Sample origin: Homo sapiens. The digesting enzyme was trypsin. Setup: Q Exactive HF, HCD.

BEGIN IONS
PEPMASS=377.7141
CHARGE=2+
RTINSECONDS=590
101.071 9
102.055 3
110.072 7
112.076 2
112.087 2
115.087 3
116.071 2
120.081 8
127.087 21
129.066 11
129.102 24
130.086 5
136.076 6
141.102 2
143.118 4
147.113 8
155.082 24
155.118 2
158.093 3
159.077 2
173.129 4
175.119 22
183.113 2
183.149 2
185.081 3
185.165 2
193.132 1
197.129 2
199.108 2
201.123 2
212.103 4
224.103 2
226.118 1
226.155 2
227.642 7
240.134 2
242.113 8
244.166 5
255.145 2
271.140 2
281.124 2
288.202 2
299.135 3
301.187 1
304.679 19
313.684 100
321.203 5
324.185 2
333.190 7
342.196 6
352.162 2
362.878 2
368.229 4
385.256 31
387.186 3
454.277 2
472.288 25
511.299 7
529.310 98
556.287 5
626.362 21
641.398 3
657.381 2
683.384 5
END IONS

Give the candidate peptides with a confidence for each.
  AGPGSPLR, probability 0.99

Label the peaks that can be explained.
  313.68 y6++
  529.31 y5
  385.26 y3
  472.29 y4
  155.08 int(GP)
  175.12 y1
  626.36 y6
  127.09 int(GP-CO)
  304.68 y6-H2O++
  129.07 b2
  101.07 a2
  242.11 int(PGS)
  511.30 y5-H2O
  333.19 y7-H2O++
  227.64 y4-H2O++
  342.20 y7++
  683.38 y7
  212.10 int(GPG)
  368.23 y3-NH3
  158.09 y1-NH3
  299.14 int(GPGS)
  112.09 imm. R-NH3
  288.20 y2
  224.10 int(PGS-H2O)
  454.28 y4-H2O
  352.16 b5-H2O
  226.12 b3

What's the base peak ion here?
The peak at m/z 313.684 is assigned to y6++, which represents the last 6 residues (PGSPLR), charge 2+.

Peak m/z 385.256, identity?
Assignment for m/z 385.256: y3, i.e. the last 3 residues (PLR), charge 1+.